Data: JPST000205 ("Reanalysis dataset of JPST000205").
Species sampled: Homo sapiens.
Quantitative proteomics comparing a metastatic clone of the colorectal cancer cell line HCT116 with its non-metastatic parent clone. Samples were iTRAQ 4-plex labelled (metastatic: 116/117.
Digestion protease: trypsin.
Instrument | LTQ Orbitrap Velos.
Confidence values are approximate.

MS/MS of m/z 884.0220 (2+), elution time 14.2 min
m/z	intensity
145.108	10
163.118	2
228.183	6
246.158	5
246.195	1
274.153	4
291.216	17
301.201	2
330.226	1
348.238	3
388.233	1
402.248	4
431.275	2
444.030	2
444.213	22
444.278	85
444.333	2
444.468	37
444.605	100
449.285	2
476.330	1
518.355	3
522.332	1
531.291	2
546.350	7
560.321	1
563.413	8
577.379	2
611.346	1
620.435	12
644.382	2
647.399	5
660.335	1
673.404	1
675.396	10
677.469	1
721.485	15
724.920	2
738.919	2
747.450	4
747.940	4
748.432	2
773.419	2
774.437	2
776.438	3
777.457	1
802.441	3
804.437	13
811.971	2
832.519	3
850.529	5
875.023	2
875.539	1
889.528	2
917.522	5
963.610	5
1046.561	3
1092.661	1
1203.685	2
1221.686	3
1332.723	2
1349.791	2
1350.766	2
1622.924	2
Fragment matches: 291.216 = y1, 563.413 = y2, 620.435 = y3, 721.485 = y4, 850.529 = y5, 963.610 = y6, 1092.661 = y7, 1221.686 = y8, 611.346 = y8^2, 747.450 = y9^2, 274.153 = b1, 546.350 = b2, 675.396 = b3, 804.437 = b4, 917.522 = b5, 1046.561 = b6, 738.919 = b9^2, 832.519 = y5-H2O, 1203.685 = y8-H2O, 246.158 = a1, 518.355 = a2, 647.399 = a3, 776.438 = a4, 889.528 = a5, 875.023 = prec-H2O^2, 431.275 = internal-TGK(itraq4), 531.291 = internal-K(itraq4)EE, 560.321 = internal-ETGK(itraq4), 145.108 = tag ion
Candidate: (itraq4)-EK(itraq4)EELETGK(itraq4)K(itraq4) (prob. 99%)
Modified residues: an iTRAQ 4-plex tag on the N-terminus, an iTRAQ 4-plex tag on K2, an iTRAQ 4-plex tag on K9 and an iTRAQ 4-plex tag on K10
Formula: C66[13C]12H135N17[15N]4O24
Precursor error: +1.2 ppm
Bonds covered: 9 of 9
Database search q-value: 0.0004
Protein match: Eukaryotic translation initiation factor 5B (EIF5B, O60841)
Precursor neutral mass: 1766.029 Da
Order not fixed by the main ion series: none